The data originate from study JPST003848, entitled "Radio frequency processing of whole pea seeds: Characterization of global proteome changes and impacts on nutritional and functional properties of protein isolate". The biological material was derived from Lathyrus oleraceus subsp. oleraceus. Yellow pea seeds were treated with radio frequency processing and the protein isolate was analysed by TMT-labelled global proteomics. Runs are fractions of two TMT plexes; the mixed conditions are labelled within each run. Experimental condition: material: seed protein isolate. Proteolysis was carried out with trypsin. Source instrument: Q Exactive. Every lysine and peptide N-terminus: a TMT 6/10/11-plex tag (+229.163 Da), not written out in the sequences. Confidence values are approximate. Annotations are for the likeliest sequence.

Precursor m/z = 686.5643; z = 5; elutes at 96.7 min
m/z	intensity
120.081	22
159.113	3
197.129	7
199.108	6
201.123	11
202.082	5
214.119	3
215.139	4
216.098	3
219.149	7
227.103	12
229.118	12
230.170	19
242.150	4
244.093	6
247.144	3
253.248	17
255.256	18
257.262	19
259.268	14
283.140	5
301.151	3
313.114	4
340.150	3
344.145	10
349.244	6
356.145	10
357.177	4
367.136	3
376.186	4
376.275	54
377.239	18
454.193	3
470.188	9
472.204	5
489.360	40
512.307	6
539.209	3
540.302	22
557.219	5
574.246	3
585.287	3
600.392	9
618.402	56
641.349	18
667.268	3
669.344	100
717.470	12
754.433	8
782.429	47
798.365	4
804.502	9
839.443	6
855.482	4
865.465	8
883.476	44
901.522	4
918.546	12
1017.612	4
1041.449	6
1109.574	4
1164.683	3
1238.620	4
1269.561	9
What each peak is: 376.28 = y1 +K, 489.36 = y2 +I, 618.40 = y3 +E, 717.47 = y4 +V, 804.50 = y5 +S, 918.55 = y6 +N, 1017.61 = y7 +V, 1164.68 = y8 +F, 377.24 = b1 +F, 540.30 = b2 +Y, 669.34 = b3 +E, 782.43 = b4 +I, 883.48 = b5 +T, 1109.57 = b7 +PE, 1238.62 = b8 +E, 600.39 = y3-H2O, 901.52 = y6-NH3, 865.47 = b5-H2O, 349.24 = a1, 512.31 = a2, 641.35 = a3, 754.43 = a4, 855.48 = a5, 197.13 = IT-H2O internal, 199.11 = TP internal, 201.12 = DL-CO internal, 202.08 = NS internal, 214.12 = VN internal, 215.14 = IT internal, 216.10 = SQ internal, 219.15 = FV-CO internal, 227.10 = PE internal, 229.12 = DL internal, 242.15 = QL internal, 244.09 = EN internal, 247.14 = FV internal, 283.14 = VNS-H2O internal, 301.15 = VNS internal, 344.15 = DLD internal, 356.15 = PEE internal, 357.18 = LQD internal, 376.19 = DIF internal, 470.19 = PEEN internal, 472.20 = QDLD internal, 557.22 = PEENS internal, 120.08 = imm. F, 230.17 = cleaved tag
ID: FYEITPEENSQLQDLDIFVNSVEIK - 99%
Mods: only the fixed ones
Elemental formula: C150[13C]8H244N32[15N]2O50
Monoisotopic mass: 3427.7805 Da
Mass error: +1.4 ppm
Explained intensity: 84%
Source protein: Cupin type-1 domain-containing protein (KIW84_056028, A0A9D4X1R0)
Species: Pisum sativum